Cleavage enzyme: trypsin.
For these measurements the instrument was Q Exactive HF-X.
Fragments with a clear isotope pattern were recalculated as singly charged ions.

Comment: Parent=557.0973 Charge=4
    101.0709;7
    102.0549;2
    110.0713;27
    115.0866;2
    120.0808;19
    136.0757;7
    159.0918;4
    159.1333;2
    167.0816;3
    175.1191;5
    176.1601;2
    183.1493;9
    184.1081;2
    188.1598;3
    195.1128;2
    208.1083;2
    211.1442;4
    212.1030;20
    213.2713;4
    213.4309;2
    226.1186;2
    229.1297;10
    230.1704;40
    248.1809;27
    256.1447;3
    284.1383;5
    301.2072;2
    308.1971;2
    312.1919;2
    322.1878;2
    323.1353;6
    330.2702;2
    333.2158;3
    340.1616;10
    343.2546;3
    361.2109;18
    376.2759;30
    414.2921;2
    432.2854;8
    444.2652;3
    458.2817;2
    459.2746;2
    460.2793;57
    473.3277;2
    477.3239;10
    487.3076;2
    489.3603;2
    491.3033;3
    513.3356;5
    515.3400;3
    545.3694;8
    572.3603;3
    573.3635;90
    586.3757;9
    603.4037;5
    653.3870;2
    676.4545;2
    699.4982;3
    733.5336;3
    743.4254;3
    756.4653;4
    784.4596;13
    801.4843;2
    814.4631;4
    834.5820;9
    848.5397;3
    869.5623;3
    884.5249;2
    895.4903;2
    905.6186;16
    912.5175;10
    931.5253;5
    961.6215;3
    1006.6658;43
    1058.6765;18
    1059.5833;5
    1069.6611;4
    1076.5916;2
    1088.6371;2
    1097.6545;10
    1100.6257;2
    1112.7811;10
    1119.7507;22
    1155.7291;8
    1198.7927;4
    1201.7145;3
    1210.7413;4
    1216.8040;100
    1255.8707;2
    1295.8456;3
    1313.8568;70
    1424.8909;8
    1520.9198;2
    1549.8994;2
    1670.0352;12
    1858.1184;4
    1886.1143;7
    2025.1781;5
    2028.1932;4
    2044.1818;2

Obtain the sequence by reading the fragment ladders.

Precursor m/z 557.0973 at 4+ works out to 2224.360 Da neutral mass.

Beginning at water plus a proton (19.018), read the y ions from the C-terminus:
y1 376.2759: +357.2581 = K(+229.16)
y2 733.5336: +357.2577 = K(+229.16)
y3 834.5820: +101.0484 = T
y4 905.6186: +71.0366 = A
y5 1006.6658: +101.0472 = T
y6 1119.7507: +113.0849 = L/I
y7 1216.8040: +97.0533 = P
y8 1313.8568: +97.0528 = P
Step from the final y ion to the whole peptide (MH+): 911.51 = an unassigned stretch

b ladder, starting at 1.007 for a proton, read from the N-terminus:
b1 361.2109: +360.2036 = M with the terminal +229.16
b2 460.2793: +99.0684 = V
b3 573.3635: +113.0842 = L/I
b5 784.4596: +211.0961 = tentatively N + P, order unknown
b6 912.5175: +128.0579 = Q

Together the steps give [+229.1629]-MVL<211.0961>QPPLTATK[+229.1629]K[+229.1629], with each open stretch written as its mass. I and L are not distinguished.

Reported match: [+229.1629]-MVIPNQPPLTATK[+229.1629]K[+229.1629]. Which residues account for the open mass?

211.0961: PN, 211.096 by calculation
Peptide mass: 2224.359 Da (calculated).

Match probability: 99%
Peak identities: 101.0709 [Q immonium], 183.1493 [internal-IP-CO], 184.1081 [internal-PN-CO], 195.1128 [internal-PP], 211.1442 [internal-IP], 212.1030 [internal-PN], 226.1186 [internal-QP], 230.1704 [cleaved tag], 308.1971 [internal-PPL], 312.1919 [internal-PLT], 333.2158 [a1], 340.1616 [internal-PNQ], 361.2109 [b1], 376.2759 [y1], 432.2854 [a2], 460.2793 [b2], 545.3694 [a3], 573.3635 [b3], 733.5336 [y2], 756.4653 [a5], 784.4596 [b5], 834.5820 [y3], 884.5249 [a6], 895.4903 [b6-NH3], 905.6186 [y4], 912.5175 [b6], 1006.6658 [y5], 1119.7507 [y6], 1198.7927 [y7-H2O], 1216.8040 [y7], 1295.8456 [y8-H2O], 1313.8568 [y8], 1424.8909 [y9-NH3]